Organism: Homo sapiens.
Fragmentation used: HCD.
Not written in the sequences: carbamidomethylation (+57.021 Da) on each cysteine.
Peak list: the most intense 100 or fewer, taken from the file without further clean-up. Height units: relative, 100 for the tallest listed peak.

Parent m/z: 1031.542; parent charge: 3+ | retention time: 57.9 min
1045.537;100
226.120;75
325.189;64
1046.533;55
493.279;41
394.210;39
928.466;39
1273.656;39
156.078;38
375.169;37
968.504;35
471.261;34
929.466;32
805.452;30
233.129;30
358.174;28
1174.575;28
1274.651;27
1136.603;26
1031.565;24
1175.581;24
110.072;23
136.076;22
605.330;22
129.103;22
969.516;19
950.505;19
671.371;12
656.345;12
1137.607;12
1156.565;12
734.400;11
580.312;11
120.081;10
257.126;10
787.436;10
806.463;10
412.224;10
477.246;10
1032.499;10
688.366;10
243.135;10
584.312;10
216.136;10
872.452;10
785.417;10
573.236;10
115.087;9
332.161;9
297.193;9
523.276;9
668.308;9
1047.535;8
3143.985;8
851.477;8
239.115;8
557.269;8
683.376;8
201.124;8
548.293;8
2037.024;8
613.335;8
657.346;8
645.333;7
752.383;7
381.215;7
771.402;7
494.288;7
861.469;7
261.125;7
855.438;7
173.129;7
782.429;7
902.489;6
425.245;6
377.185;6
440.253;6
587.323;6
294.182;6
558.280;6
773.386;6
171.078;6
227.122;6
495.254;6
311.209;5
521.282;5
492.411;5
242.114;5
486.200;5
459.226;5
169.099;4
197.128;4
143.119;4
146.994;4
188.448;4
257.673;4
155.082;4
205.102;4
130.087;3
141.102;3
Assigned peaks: 1045.537 -> y9, 226.120 -> internal PQ, 325.189 -> internal PQV, 1046.533 -> y9 13C, 493.279 -> internal PAPQV, 394.210 -> internal PAPQ, 1273.656 -> y11, 156.078 -> y1, 375.169 -> internal PYN, 968.504 -> b8, 471.261 -> y4, 805.452 -> b7, 233.129 -> internal YP-CO, 358.174 -> y3, 1174.575 -> y10, 1274.651 -> y11 13C, 1136.603 -> b10, 1175.581 -> y10 13C, 110.072 -> H immonium, 136.076 -> Y immonium, 605.330 -> b5, 969.516 -> b8 13C, 950.505 -> b8-H2O, 671.371 -> y6, 1137.607 -> b10 13C, 1156.565 -> y10-H2O, 580.312 -> internal PAPQVS, 120.081 -> F immonium, 257.126 -> y2, 787.436 -> b7-H2O, 806.463 -> b7 13C, 412.224 -> internal PQVS, 688.366 -> internal PYNSIL, 243.135 -> internal LE, 216.136 -> b2, 785.417 -> y7, 332.161 -> internal YPA, 523.276 -> y9++, 1047.535 -> y9 13C2, 239.115 -> y2-H2O, 201.124 -> internal SI, 261.125 -> internal YP, 173.129 -> internal SI-CO, 425.245 -> internal VVEP, 440.253 -> b4-H2O, 587.323 -> b5-H2O, 227.122 -> internal PQ 13C, 311.209 -> b3-H2O, 169.099 -> internal PA, 141.102 -> internal PA-CO
Best candidate: SKLEFSIYPAPQVSTAVVEPYNSILTTH isolated at M+1 (prob. 0.85)
Elemental formula: C142H219N33O44
Monoisotopic mass: 3090.5914 Da
Share of listed intensity explained: 71%
Bonds covered: 14 of 27